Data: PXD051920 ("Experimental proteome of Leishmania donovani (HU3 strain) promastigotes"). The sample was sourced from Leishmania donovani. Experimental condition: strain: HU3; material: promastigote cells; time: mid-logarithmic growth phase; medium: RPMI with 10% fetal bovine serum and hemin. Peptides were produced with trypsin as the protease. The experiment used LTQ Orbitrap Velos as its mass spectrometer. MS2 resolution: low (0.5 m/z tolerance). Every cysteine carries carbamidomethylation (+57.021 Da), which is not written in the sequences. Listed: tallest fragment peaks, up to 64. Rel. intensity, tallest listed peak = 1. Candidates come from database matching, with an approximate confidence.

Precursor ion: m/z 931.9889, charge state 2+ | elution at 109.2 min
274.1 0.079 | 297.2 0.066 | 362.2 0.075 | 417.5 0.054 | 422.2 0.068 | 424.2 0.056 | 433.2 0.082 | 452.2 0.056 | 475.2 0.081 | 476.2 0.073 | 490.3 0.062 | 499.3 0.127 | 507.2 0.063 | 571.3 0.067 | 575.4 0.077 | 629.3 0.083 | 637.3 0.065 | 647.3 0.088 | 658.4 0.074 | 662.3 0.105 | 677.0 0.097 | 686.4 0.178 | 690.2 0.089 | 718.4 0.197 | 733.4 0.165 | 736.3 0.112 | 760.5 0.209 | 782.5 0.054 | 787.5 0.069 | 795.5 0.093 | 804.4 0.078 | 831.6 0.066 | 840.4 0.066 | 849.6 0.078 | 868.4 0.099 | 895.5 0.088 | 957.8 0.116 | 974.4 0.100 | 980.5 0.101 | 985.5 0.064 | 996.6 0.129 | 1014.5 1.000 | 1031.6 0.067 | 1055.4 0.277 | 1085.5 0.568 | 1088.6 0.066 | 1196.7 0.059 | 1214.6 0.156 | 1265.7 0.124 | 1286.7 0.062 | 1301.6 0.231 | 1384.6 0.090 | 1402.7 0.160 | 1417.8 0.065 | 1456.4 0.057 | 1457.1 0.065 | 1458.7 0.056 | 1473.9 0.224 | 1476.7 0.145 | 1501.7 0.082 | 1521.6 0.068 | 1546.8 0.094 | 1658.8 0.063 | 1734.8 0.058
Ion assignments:
y9: 1014.5
y10: 1085.5
y12: 1301.6
b7-H2O: 760.5
y6: 733.4
y13: 1402.7
y11: 1214.6
y9-H2O: 996.6
y4: 499.3
y5: 662.3
y13-H2O: 1384.6
a4: 433.2
b14: 1501.7
b8: 849.6
y7: 804.4
y3: 362.2
y7-NH3: 787.5
a10: 1031.6
b8-H2O: 831.6
y11-H2O: 1196.7
Suggested sequence: YLIATSEAPIAAYHTNK
Estimated confidence: 0.99
Chemical formula: C85H131N21O26
Error: +3.1 ppm
Explained intensity: 47%
Backbone bonds with an ion: 10 of 16
Source protein: serine--tRNA ligase (CGC20_30630, A0A3S5H6H8)
Protein positions: 260-276
Species: Leishmania donovani